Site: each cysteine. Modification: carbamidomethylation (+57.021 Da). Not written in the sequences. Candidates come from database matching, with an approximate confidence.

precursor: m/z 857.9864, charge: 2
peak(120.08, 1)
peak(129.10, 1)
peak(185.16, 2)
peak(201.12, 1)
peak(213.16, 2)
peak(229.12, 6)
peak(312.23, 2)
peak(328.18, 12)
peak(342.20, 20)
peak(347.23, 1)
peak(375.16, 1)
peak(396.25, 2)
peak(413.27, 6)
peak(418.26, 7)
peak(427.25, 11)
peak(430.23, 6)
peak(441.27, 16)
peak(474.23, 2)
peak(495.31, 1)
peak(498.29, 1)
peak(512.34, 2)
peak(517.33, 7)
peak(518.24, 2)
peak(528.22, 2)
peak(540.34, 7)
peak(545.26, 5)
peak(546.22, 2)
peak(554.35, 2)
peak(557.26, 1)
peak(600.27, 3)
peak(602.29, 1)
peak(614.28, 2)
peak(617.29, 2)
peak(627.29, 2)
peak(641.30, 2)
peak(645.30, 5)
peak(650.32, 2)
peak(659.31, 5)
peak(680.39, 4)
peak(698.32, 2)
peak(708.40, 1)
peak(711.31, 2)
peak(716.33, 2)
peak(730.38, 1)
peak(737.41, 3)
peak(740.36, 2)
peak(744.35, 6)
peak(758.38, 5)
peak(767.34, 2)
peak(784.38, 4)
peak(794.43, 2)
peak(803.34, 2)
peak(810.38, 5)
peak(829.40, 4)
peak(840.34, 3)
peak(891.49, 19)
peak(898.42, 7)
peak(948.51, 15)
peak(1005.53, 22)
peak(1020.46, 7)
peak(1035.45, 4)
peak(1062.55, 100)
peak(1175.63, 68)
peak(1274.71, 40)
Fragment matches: y3+ = 347.23, y4+ = 418.26, y5+ = 517.33, y6+ = 680.39, y7+ = 737.41, y8+ = 794.43, y9+ = 891.49, y10+ = 948.51, y11+ = 1005.53, y12+ = 1062.55, y13+ = 1175.63, y14+ = 1274.71, b2+ = 229.12, b3+ = 342.20, b4+ = 441.27, b5+ = 540.34, y1-H2O+ = 129.10, a2+ = 201.12, a4+ = 413.27, a5+ = 512.34, internal LV-CO = 185.16, internal LV = 213.16, internal LVV = 312.23, internal DLV = 328.18, internal PGGY = 375.16, internal DLVV = 427.25, internal PGGYV = 474.23
Hits:
1. IDLVVIGGGPGGYVASIK, probability 0.99
Modifications: none | Formula: C79H131N19O23 | Calculated monoisotopic mass: 1713.9665 Da | Mass error: -4.8 ppm | Explained intensity: 78% | Bonds covered: 14 of 17 | Order taken from the database: I1-D2, S16-K18

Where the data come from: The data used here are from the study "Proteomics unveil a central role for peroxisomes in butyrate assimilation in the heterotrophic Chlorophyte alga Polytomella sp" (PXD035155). Sample source (organism): Polytomella sp. SAG 198.80. Digestion protease: trypsin. The mass spectrometer was Q Exactive HF.